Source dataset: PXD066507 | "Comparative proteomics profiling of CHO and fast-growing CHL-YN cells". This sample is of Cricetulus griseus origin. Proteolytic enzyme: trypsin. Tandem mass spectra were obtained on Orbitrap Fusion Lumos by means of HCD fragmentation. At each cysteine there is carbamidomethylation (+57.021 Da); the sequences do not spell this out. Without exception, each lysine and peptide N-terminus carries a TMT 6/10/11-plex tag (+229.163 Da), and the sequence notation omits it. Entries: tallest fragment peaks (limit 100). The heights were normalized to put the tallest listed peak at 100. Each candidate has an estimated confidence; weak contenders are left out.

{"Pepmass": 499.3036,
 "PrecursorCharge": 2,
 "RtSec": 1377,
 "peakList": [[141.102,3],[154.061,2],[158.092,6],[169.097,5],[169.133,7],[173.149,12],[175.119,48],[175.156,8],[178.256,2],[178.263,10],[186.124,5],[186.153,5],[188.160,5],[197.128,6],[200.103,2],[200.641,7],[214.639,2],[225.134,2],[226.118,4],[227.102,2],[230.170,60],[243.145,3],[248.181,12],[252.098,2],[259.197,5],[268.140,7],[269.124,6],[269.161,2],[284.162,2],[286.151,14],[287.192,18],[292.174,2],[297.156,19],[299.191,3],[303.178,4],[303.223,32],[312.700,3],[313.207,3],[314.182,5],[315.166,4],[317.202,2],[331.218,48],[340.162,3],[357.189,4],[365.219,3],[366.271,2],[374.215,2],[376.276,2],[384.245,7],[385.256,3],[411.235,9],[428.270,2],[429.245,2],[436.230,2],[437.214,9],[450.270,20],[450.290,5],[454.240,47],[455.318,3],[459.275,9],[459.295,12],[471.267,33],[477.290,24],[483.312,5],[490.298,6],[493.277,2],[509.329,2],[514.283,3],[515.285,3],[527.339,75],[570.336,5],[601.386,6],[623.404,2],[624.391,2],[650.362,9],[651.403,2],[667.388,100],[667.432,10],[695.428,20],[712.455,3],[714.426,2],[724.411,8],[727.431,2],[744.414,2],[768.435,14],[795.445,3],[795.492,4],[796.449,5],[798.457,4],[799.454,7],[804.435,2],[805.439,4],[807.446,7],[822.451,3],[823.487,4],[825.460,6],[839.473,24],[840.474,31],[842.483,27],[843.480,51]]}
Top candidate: TPVPAQR (99%)
PTMs: only the fixed ones
Calculated mass: 996.5919 Da
Matched intensity: 55%
Backbone bonds with an ion: 6 of 6
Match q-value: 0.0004
Residues whose order the peaks leave open: none
Fragment assignments: 175.119 is y1 | 303.178 is y2 | 374.215 is y3 | 471.267 is y4 | 570.336 is y5 | 667.388 is y6 | 331.218 is b1 | 428.270 is b2 | 527.339 is b3 | 624.391 is b4 | 695.428 is b5 | 823.487 is b6 | 158.092 is y1-17 | 286.151 is y2-17 | 357.189 is y3-17 | 454.240 is y4-17 | 650.362 is y6-17 | 509.329 is b3-18 | 303.223 is a1 | 667.432 is a5 | 795.492 is a6 | 490.298 is precursor-18^2+ | 141.102 is int(PA-28) | 169.097 is int(PA) | 169.133 is int(PV-28) | 197.128 is int(PV) | 200.103 is int(AQ) | 297.156 is int(PAQ) | 365.219 is int(PVPA) | 493.277 is int(PVPAQ) | 230.170 is whole tag